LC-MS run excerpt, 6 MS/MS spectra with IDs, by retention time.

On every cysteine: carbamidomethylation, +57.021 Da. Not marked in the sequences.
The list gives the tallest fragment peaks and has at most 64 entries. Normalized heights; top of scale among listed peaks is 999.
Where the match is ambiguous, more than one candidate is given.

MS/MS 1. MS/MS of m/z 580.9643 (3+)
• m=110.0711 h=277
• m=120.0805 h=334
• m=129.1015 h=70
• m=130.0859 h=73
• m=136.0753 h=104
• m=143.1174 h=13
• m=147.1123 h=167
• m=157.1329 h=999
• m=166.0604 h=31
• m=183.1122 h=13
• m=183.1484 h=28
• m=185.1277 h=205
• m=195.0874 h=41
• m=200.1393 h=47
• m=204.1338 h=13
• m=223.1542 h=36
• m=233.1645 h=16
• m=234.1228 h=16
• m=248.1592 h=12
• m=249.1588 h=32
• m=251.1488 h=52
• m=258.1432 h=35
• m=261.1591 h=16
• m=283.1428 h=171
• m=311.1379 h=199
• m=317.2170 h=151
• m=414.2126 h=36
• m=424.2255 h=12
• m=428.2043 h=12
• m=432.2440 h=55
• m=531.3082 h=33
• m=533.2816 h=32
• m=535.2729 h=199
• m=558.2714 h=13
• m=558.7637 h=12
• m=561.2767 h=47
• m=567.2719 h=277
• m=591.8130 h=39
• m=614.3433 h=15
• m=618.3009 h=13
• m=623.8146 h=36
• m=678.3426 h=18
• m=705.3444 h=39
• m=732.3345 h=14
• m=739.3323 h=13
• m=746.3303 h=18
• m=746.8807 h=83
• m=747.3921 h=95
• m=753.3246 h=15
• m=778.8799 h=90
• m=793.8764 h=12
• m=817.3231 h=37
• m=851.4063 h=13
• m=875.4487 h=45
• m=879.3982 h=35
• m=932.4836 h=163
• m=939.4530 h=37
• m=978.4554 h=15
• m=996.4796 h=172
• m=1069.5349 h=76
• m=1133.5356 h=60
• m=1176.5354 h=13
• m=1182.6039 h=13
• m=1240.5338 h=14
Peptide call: AIFYIHGGGFM[Oxidation]VDGIK (99%)
Neutral mass: 1739.871 Da
Explained peaks: imm(H) at 110.0711, imm(F) at 120.0805, y1-H2O at 129.1015, y1-NH3 at 130.0859, imm(Y) at 136.0753, y1 at 147.1123, a2 at 157.1329, b2 at 185.1277, internal HG at 195.0874, internal IH-CO at 223.1542, internal IF-CO at 233.1645, internal IH at 251.1488, internal IF at 261.1591, internal FY-CO at 283.1428, internal FY at 311.1379, y3 at 317.2170, internal YIH at 414.2126, y4 at 432.2440, y5 at 531.3082, y11-CH4SO^2 at 535.2729, y11-H2O^2 at 558.2714, y11-NH3^2 at 558.7637, internal FYIH at 561.2767, y11^2 at 567.2719, y12-CH4SO^2 at 591.8130, y12^2 at 623.8146, y6 at 678.3426, y13^2 at 705.3444, b14-H2O^2 at 732.3345, y14-CH4SO^2 at 746.8807, y14^2 at 778.8799, y10-CH4SO at 932.4836, y9 at 939.4530, y10 at 996.4796, y11-CH4SO at 1069.5349, y11 at 1133.5356

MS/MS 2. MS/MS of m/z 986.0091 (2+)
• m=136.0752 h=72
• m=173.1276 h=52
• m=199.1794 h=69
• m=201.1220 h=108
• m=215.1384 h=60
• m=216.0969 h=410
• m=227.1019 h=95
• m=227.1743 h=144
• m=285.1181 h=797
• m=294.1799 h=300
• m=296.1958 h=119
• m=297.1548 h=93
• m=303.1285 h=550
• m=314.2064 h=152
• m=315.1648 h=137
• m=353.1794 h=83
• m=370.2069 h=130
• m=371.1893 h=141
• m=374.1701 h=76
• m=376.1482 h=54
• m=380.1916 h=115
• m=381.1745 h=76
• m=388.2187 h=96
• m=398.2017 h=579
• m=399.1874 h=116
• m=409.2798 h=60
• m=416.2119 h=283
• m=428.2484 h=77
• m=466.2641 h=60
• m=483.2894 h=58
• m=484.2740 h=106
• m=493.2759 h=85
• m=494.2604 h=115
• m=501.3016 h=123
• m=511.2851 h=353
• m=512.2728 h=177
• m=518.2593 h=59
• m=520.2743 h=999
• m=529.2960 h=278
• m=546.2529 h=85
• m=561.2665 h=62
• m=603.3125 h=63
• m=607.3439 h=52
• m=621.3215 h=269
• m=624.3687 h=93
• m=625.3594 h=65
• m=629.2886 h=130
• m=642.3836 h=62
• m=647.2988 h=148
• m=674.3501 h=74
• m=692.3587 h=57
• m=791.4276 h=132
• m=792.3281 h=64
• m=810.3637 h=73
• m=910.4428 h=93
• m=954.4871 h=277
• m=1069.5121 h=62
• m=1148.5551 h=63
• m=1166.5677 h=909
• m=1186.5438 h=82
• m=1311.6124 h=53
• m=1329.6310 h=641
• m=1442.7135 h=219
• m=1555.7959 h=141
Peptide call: TNSILIYPDYGLTPEFK (99%)
Neutral mass: 1970.004 Da
Explained peaks: imm(Y) at 136.0752, internal SI-CO at 173.1276, internal IL-CO at 199.1794, internal SI at 201.1220, internal LT at 215.1384, b2 at 216.0969, internal PE at 227.1019, internal IL at 227.1743, b3-H2O at 285.1181, y2 at 294.1799, internal SIL-H2O at 296.1958, internal NSI-H2O at 297.1548, b3 at 303.1285, internal SIL at 314.2064, internal NSI at 315.1648, internal PEF at 374.1701, internal YPD at 376.1482, a4 at 388.2187, b4-H2O at 398.2017, b4-NH3 at 399.1874, b4 at 416.2119, internal NSIL at 428.2484, a5 at 501.3016, b5-H2O at 511.2851, b5-NH3 at 512.2728, y4 at 520.2743, b5 at 529.2960, internal PDYGL at 546.2529, y5-H2O at 603.3125, y5 at 621.3215, b6-H2O at 624.3687, b6 at 642.3836, internal PDYGLT at 647.2988, y7 at 791.4276, y8 at 954.4871, y9 at 1069.5121, y10-H2O at 1148.5551, y10 at 1166.5677, y11-H2O at 1311.6124, y11 at 1329.6310, y12 at 1442.7135, y13 at 1555.7959

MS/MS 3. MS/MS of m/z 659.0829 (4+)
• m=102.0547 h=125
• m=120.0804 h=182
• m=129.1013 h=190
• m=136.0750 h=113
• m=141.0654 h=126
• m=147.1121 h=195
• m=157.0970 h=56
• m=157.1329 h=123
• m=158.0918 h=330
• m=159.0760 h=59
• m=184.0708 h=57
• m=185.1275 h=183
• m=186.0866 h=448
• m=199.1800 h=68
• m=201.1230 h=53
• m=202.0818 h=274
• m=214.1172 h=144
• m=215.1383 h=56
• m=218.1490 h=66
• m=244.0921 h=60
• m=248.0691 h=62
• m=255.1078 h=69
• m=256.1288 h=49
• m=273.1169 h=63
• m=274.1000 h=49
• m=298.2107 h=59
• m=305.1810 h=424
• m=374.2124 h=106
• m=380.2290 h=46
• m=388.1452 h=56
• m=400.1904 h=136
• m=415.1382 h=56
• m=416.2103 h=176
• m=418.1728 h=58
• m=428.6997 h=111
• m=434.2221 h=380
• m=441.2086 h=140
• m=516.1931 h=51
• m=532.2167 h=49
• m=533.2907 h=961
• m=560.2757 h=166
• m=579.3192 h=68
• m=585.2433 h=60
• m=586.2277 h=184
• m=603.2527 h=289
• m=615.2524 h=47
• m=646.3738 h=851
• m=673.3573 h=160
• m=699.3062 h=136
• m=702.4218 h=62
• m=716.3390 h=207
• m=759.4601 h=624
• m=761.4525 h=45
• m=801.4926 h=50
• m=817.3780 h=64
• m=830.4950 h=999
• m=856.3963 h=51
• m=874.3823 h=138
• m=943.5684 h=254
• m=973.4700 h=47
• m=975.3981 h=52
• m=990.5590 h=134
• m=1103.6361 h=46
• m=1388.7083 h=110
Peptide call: NASCVALTGVNSADSNELALLVESAK (99%)
Neutral mass: 2632.302 Da
Explained peaks: imm(E) at 102.0547, y1-H2O at 129.1013, internal AS-H2O at 141.0654, y1 at 147.1121, internal GV at 157.0970, internal AL-CO at 157.1329, a2 at 158.0918, internal AS at 159.0760, internal NS-H2O at 184.0708, internal AL at 185.1275, b2 at 186.0866, y2-NH3 at 201.1230, internal NS at 202.0818, internal VN at 214.1172, internal LT at 215.1383, y2 at 218.1490, internal NE at 244.0921, internal SC at 248.0691, b3-H2O at 255.1078, b3 at 273.1169, internal SAD at 274.1000, internal LAL at 298.2107, y3 at 305.1810, y7^2 at 380.2290, internal NSAD at 388.1452, b4-H2O at 415.1382, y4-H2O at 416.2103, internal ASCV at 418.1728, y4 at 434.2221, b5 at 532.2167, y5 at 533.2907, b6-H2O at 585.2433, b6-NH3 at 586.2277, b6 at 603.2527, y6 at 646.3738, b7-NH3 at 699.3062, b7 at 716.3390, y7 at 759.4601, b8 at 817.3780, y8 at 830.4950, b9-H2O at 856.3963, y9 at 943.5684, b10 at 973.4700, y13 at 1388.7083

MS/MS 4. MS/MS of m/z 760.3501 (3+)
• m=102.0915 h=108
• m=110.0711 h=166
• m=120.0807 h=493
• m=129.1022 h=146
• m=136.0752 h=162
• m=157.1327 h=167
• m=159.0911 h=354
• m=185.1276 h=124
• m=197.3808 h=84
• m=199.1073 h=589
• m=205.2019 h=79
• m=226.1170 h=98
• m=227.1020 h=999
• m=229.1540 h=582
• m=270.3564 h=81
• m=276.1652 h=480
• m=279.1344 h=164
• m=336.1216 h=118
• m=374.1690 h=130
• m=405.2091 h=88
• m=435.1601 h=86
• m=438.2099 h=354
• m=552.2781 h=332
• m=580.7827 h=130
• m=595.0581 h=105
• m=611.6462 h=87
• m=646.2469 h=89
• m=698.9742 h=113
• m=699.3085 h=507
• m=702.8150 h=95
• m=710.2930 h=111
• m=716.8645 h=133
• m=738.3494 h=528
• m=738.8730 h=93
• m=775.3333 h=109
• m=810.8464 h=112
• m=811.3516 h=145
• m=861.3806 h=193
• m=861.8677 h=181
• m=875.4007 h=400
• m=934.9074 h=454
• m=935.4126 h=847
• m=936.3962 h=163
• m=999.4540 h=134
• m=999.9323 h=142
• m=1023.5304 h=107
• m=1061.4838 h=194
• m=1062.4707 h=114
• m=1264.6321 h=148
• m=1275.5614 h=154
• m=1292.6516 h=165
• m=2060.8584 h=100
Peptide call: IAPEFTTDEDVWHWFETR (99%)
Neutral mass: 2278.028 Da
Explained peaks: imm(H) at 110.0711, imm(F) at 120.0807, a2 at 157.1327, imm(W) at 159.0911, b2 at 185.1276, internal PE-CO at 199.1073, internal PE at 227.1020, y2 at 276.1652, internal PEF at 374.1690, y3 at 405.2091, y6^2 at 438.2099, y4 at 552.2781, y8^2 at 580.7827, y16^3 at 698.9742, y10^2 at 702.8150, y5 at 738.3494, y12^2 at 810.8464, y12^2 iso1 at 811.3516, y13^2 at 861.3806, b8 at 875.4007, y14^2 at 934.9074, y14^2 iso1 at 935.4126, y15^2 at 999.4540, y7 at 1061.4838

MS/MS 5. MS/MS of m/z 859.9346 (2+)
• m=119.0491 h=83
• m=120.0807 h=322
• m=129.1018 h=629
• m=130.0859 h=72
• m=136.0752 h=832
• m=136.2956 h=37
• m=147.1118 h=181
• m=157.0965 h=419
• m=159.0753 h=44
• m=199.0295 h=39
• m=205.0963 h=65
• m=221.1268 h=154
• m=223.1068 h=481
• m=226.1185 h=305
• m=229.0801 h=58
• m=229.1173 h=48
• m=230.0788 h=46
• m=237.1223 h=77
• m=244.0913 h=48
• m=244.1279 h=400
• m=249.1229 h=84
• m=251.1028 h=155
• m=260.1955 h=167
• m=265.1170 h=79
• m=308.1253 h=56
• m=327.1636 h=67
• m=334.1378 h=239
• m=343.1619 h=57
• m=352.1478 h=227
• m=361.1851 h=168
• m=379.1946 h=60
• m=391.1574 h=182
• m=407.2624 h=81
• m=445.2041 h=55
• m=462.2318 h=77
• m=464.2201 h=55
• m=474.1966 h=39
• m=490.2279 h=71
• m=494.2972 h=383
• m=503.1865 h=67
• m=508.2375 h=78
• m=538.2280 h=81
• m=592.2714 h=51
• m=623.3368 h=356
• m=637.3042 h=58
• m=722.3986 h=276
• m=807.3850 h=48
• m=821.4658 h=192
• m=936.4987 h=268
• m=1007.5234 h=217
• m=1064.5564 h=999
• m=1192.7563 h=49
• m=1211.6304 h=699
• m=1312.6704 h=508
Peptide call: GVSYTFGADVVESFLK (99%)
Neutral mass: 1717.855 Da
Explained peaks: imm(F) at 120.0807, a2 at 129.1018, y1-NH3 at 130.0859, imm(Y) at 136.0752, y1 at 147.1118, b2 at 157.0965, internal FG at 205.0963, internal TF-CO at 221.1268, internal SY-CO at 223.1068, b3-H2O at 226.1185, internal VE at 229.1173, internal YT-CO at 237.1223, internal GAD at 244.0913, b3 at 244.1279, internal TF at 249.1229, internal SY at 251.1028, y2 at 260.1955, internal YT at 265.1170, internal SYT-H2O at 334.1378, internal GADV at 343.1619, internal SYT at 352.1478, internal FGAD at 391.1574, y3 at 407.2624, b5-H2O at 490.2279, y4 at 494.2972, b5 at 508.2375, y5 at 623.3368, y6 at 722.3986, y7 at 821.4658, y8 at 936.4987, y10 at 1064.5564, y11 at 1211.6304, y12 at 1312.6704

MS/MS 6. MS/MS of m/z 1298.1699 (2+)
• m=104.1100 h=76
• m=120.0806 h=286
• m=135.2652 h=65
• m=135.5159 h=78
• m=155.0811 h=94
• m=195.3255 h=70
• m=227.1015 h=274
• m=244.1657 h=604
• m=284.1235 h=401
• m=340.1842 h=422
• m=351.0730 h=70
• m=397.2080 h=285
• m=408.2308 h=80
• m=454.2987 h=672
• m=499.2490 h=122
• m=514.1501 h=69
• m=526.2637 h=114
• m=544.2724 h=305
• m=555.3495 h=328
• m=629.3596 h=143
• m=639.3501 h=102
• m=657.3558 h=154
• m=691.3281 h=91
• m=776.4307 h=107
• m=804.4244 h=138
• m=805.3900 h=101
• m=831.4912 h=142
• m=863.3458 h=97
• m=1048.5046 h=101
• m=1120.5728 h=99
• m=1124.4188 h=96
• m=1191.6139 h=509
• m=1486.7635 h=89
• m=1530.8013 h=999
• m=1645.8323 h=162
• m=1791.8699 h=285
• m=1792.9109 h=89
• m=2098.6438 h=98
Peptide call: FLGPELFFNPEIASSDYLTPLPK (90%)
Neutral mass: 2594.325 Da
Explained peaks: imm(F) at 120.0806, internal GP at 155.0811, internal PE at 227.1015, y2 at 244.1657, internal GPE at 284.1235, internal PEL at 340.1842, internal LGPE at 397.2080, y4 at 454.2987, b5-H2O at 526.2637, b5 at 544.2724, y5 at 555.3495, a6 at 629.3596, b6-H2O at 639.3501, b6 at 657.3558, a7 at 776.4307, b7 at 804.4244, y7 at 831.4912, b9-NH3 at 1048.5046, y10 at 1120.5728, y11 at 1191.6139, y14 at 1530.8013

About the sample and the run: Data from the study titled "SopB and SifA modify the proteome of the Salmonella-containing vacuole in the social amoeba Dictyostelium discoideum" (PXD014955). The study's record names Dictyostelium discoideum and Salmonella enterica subsp. enterica serovar Typhimurium str. 14028S. Recorded for this sample: fraction: gel slice 7. The protein sample was treated with trypsin for digestion. Run on Q Exactive, fragmented with HCD.